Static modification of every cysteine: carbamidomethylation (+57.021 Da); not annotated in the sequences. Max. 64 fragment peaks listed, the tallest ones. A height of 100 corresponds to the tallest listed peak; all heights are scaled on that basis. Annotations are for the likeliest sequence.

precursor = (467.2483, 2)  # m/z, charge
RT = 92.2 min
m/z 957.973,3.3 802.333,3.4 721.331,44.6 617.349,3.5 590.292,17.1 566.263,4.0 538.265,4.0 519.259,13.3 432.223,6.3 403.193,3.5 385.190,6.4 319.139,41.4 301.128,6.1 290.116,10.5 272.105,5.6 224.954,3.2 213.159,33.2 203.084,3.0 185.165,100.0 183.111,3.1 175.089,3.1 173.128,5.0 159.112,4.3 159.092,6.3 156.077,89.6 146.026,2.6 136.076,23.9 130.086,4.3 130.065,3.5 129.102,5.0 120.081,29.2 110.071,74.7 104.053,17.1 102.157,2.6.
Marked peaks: {"156.077": "y1+", "319.139": "y2+", "432.223": "y3+", "519.259": "y4+", "590.292": "y5+", "721.331": "y6+", "213.159": "b2+", "301.128": "y2-H2O+", "185.165": "a2+", "175.089": "internal MA-CO", "203.084": "internal MA", "272.105": "internal MAS-H2O", "290.116": "internal MAS", "104.053": "Imm-M", "110.071": "Imm-H", "136.076": "Imm-Y"}
First choice: LVMASLYH
Estimated confidence: high, 99%
Mods: none
Molecular formula: C43H68N10O11S
Theoretical neutral mass: 932.4790 Da
Precursor mass error: +3.3 ppm
Matched intensity: 83%
Protein match: Heme oxygenase 1 (HMOX1, P09601)
Residues: 49-56
Species: Homo sapiens
Measured neutral mass: 932.482 Da
Stretches of unproven order: L1-V2

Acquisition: The sample comes from Homo sapiens. Conditions of this sample: material: cultured cells; method: SILAC triplex (light, medium, heavy), Q Exactive HCD DDA; mixed cell types: embryonic stem cells, embryonic stem cell-derived MSC, bone marrow-derived MSC; extract: cytosolic protein fraction; fraction: 9. Fragmented using HCD.